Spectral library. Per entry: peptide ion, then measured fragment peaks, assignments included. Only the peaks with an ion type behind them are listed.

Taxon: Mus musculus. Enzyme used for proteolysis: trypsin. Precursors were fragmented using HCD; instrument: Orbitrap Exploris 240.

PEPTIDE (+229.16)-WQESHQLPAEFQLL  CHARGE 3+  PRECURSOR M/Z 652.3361
110.070 24 "imm. H"
120.079 65 "imm. F"
132.100 10 "y(1)+"
141.100 5 "PA-CO internal"
169.095 16 "PA internal"
230.167 16 "whole tag"
245.182 11 "y(2)+"
298.135 28 "PAE internal"
440.211 5 "b(5)-H2O++"
445.201 6 "PAEF internal"
449.217 19 "b(5)++"
513.245 100 "b(6)++"
561.278 8 "b(7)-NH3++"
569.787 47 "b(7)++"
673.339 17 "b(3)+"
718.348 8 "b(10)++"
718.851 9 "b(10)++ 13C"
742.358 6 "b(4)-H2O+"
760.370 27 "b(4)+"
869.428 6 "a(5)+"
870.434 6 "a(5)+ 13C"
879.415 7 "b(5)-H2O+"
897.426 29 "b(5)+"
997.490 6 "a(6)+"
1025.480 31 "b(6)+"
1138.563 22 "b(7)+"
Est. probability: 99%

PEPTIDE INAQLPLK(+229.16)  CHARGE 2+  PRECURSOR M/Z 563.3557
158.090 3 "NA-CO internal"
183.146 3 "LP-CO internal"
186.085 6 "NA internal"
200.100 13 "AQ internal"
200.136 2 "a(2)+"
211.105 4 "b(2)-NH3+"
211.141 2 "LP internal"
214.152 3 "QL-CO internal"
228.131 26 "b(2)+"
230.167 17 "whole tag"
242.146 2 "QL internal"
299.167 16 "b(3)+"
313.183 2 "AQL internal"
314.141 12 "NAQ internal"
376.270 35 "y(1)+"
410.197 3 "b(4)-NH3+"
427.223 5 "b(4)+"
489.352 12 "y(2)+"
568.393 2 "y(3)-H2O+"
586.403 100 "y(3)+"
699.485 17 "y(4)+"
810.515 3 "y(5)-NH3+"
827.541 2 "y(5)+"
898.577 3 "y(6)+"
Est. probability: 99%

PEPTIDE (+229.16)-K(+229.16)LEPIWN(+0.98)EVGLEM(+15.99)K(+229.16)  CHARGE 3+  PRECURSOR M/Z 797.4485
159.089 45 "imm. W"
230.166 60 "whole tag"
376.271 42 "y(1)+"
415.275 68 "b(3)++"
459.305 27 "y(2)-CH4SO+"
463.800 98 "b(4)++"
520.342 100 "b(5)++"
523.303 15 "y(2)+"
587.419 27 "b(1)+"
588.347 39 "y(3)-CH4SO+"
613.379 22 "b(6)++"
652.342 15 "y(3)+"
670.891 57 "b(7)++"
700.500 18 "b(2)+"
701.429 14 "y(4)-CH4SO+"
735.411 32 "b(8)++"
758.448 56 "y(5)-CH4SO+"
801.546 22 "a(3)+"
813.455 22 "b(10)++"
822.445 21 "y(5)+"
829.541 64 "b(3)+"
857.514 37 "y(6)-CH4SO+"
926.595 12 "b(4)+"
986.557 34 "y(7)-CH4SO+"
1011.682 33 "a(5)+"
1039.675 32 "b(5)+"
1101.581 31 "y(8)-CH4SO+"
1287.661 17 "y(9)-CH4SO+"
Est. probability: 99%

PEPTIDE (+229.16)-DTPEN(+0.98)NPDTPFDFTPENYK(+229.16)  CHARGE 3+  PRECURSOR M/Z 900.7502
120.079 18 "imm. F"
136.074 12 "imm. Y"
199.104 17 "TP internal"
213.084 18 "PD internal"
217.130 21 "PF-CO internal"
227.099 14 "PE internal"
230.166 48 "whole tag"
245.125 11 "PF internal"
296.119 7 "PDT-H2O internal"
314.130 13 "PDT internal"
345.191 13 "b(1)+"
360.150 44 "PFD internal"
376.270 42 "y(1)+"
418.243 6 "a(2)+"
440.235 8 "y(5)++"
446.238 27 "b(2)+"
539.331 21 "y(2)+"
653.372 31 "y(3)+"
672.329 17 "b(4)+"
782.413 16 "y(4)+"
787.354 64 "b(5)+"
879.462 100 "y(5)+"
884.369 12 "b(6)-NH3+"
980.508 17 "y(6)+"
1113.471 26 "b(8)+"
1127.578 6 "y(7)+"
1196.510 9 "b(9)-H2O+"
1214.515 13 "b(9)+"
1486.717 6 "y(10)+"
Est. probability: 98%